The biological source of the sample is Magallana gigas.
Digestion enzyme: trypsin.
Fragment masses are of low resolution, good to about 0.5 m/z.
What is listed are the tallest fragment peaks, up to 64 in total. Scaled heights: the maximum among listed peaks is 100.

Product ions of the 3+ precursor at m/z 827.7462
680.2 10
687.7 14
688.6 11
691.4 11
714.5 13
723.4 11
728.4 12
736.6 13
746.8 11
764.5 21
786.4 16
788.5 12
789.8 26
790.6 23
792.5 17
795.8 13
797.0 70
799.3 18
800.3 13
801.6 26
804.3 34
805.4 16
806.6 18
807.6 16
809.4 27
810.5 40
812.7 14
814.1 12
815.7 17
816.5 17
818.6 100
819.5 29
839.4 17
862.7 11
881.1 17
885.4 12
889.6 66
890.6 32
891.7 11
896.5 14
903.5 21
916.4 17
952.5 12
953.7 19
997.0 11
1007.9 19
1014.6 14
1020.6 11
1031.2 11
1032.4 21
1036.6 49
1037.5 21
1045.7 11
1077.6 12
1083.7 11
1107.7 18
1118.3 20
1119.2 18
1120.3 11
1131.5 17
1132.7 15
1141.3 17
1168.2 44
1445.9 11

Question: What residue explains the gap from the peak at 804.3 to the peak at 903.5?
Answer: Observed difference: 99.2. Matching residue: valine (V). Residue mass: 99.1.

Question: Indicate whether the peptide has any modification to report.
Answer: No modifications to list.

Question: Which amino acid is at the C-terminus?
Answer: Lysine, K.

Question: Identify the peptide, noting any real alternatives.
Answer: SIEDMDIVEVNEAFAPQYLAVK, 99%

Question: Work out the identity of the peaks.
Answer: 714.5: b13-H2O 2+, 723.4: b13 2+, 786.4: b7-H2O, 797.0: b14 2+, 804.3: b7, 805.4: b7 13C, 818.6: y7, 819.5: y7 13C, 839.4: y15 2+, 881.1: b16 2+, 885.4: b8-H2O, 889.6: y8, 890.6: y8 13C, 903.5: b8, 953.7: y17 2+, 1036.6: y9, 1037.5: y9 13C, 1107.7: y10, 1131.5: b10, 1132.7: b10 13C, 1141.3: y20 2+, 1168.2: b21 2+

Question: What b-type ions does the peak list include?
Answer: b7, b8, b10, b13, b14, b16 and b21.

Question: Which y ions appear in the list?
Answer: y7, y8, y9, y10, y15, y17 and y20.

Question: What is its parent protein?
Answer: 3-ketoacyl-CoA thiolase, mitochondrial (CGI_10002160, K1PF60), residues 318 to 339 (not unique: other genes encoding it, 6).

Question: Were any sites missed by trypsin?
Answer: None were missed.